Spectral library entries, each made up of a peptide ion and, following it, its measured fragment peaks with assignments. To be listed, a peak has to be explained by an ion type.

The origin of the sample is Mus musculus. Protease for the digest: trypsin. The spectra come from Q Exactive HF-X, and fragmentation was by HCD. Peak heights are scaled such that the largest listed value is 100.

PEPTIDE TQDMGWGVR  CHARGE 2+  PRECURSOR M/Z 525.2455
m/z 230.113: 100 (b2)
m/z 74.061: 95 (a1)
m/z 88.040: 93 (immonium D)
m/z 820.376: 78 (y7)
m/z 930.416: 72 (y8-H2O)
m/z 84.045: 65 (immonium Q-NH3)
m/z 345.140: 41 (b3)
m/z 705.351: 39 (y6)
m/z 574.314: 29 (y5)
m/z 331.207: 16 (y3)
m/z 466.212: 8 (y8-NH3++)
Match probability: 0.98

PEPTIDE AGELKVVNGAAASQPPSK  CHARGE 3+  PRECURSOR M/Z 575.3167
m/z 428.250: 100 (y4)
m/z 643.343: 42 (y6)
m/z 714.376: 34 (y7)
m/z 785.414: 33 (y8)
m/z 129.102: 29 (y1-H2O)
m/z 868.491: 22 (b9)
m/z 258.109: 11 (b3)
m/z 300.155: 10 (internal-GEL)
m/z 331.197: 9 (y3)
m/z 939.527: 8 (b10)
m/z 922.505: 8 (b10-NH3)
m/z 697.432: 7 (b7)
m/z 371.191: 6 (b4)
m/z 216.098: 6 (internal-SQ)
m/z 1010.551: 3 (b11)
Match probability: 0.99